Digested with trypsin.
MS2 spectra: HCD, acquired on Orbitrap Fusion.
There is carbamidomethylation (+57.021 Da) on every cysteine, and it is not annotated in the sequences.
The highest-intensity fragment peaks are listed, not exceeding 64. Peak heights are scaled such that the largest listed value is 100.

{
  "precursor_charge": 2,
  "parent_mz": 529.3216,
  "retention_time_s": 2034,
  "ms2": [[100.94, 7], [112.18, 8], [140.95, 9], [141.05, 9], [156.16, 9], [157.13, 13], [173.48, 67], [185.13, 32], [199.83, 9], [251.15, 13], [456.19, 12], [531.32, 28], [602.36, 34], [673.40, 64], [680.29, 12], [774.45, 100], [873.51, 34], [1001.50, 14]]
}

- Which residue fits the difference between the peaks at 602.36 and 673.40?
  The observed gap, 71.04, agrees with the residue mass of alanine (A), 71.04.

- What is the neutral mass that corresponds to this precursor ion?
  Mass (neutral) 1056.629 Da, computed as (m/z − 1.00728) × 2.

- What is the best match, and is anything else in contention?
  ALVTAATLAAR
Confidence: very high, 99%

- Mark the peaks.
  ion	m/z
y8	774.45
y7	673.40
y9	873.51
y6	602.36
b2	185.13
y5	531.32
a2	157.13

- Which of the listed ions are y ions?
  y5, y6, y7, y8 and y9.